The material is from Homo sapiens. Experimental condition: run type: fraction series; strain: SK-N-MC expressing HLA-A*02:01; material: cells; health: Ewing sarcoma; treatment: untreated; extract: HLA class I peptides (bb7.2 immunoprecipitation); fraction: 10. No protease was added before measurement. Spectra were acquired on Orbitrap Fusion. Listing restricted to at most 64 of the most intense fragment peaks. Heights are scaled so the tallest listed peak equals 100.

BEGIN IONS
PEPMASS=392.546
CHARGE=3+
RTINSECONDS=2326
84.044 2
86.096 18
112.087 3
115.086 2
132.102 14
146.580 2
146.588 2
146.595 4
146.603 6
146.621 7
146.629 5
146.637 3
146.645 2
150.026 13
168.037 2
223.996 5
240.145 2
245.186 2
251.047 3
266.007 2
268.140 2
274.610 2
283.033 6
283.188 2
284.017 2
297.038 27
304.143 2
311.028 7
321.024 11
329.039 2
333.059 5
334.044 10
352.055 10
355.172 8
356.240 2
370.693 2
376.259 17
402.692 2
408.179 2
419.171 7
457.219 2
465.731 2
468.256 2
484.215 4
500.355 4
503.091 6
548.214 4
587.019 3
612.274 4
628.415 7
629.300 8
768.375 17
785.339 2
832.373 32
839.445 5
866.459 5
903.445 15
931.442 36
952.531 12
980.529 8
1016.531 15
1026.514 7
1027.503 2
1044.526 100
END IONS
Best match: RM[Oxidation]DEQRVLL
Assignment confidence: 99%
Alternative assignments: none in contention
Formula: C48H86N16O16S; Calculated monoisotopic mass: 1174.6128 Da; Explained intensity: 60%; Bonds covered: 7 of 8; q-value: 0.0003; Species: Homo sapiens; Measured neutral mass: 1174.616 Da
Assigned peaks: {"imm. E-18": 84.044, "imm. L/I": 86.096, "imm. R-17": 112.087, "y1": 132.102, "b2-64": 240.145, "y2": 245.186, "b4^2": 274.610, "b2": 304.143, "b3-64": 355.172, "b6-17^2": 408.179, "b3": 419.171, "b7-18^2": 457.219, "b4-64": 484.215, "y4": 500.355, "b4": 548.214, "b5-64": 612.274, "y5": 628.415, "b6-64": 768.375, "b6": 832.373, "a7": 903.445, "b7": 931.442, "b8-64": 980.529, "a8": 1016.531, "b8-18": 1026.514, "b8-17": 1027.503, "b8": 1044.526}